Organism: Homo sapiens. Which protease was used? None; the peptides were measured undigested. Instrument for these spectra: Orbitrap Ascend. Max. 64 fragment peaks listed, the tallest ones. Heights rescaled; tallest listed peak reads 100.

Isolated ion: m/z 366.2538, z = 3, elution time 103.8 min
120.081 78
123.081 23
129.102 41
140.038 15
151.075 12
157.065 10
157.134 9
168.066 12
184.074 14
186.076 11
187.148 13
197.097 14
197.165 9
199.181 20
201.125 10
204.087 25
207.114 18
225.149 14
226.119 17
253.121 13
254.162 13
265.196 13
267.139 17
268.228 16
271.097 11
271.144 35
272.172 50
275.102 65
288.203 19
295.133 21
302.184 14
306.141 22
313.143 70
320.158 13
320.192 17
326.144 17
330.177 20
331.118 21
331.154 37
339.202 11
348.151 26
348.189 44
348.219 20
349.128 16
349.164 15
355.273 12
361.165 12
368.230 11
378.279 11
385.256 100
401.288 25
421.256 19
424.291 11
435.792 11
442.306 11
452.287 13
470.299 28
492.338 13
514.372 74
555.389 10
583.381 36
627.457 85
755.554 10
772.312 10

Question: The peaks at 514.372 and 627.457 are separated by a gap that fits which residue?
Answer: A difference of 113.085 is observed; it matches leucine or isoleucine (L/I), residue mass 113.084.

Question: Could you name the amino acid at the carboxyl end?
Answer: It is leucine or isoleucine (L/I).

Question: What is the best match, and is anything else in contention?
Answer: LLDKLLIRL
P(correct): 98%

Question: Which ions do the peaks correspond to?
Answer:
ion	m/z
a2	199.181
y2	288.203
int KLL	355.273
y6++	378.279
y3	401.288
y7++	435.792
a4	442.306
b4-H2O	452.287
b4	470.299
y8++	492.338
y4	514.372
a5	555.389
b5	583.381
y5	627.457
y6	755.554

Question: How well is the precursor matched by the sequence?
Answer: Error in ppm: +1.5 (calculated m/z 366.2533).

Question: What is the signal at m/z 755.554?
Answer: m/z 755.554 is labelled y6, which refers to the last 6 residues (KLLIRL), charge 1+.

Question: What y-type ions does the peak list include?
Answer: y2, y3, y4, y5, y6, y7 and y8.

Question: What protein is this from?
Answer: Chromodomain-helicase-DNA-binding protein 1 (CHD1, O14646), residues 792 to 800.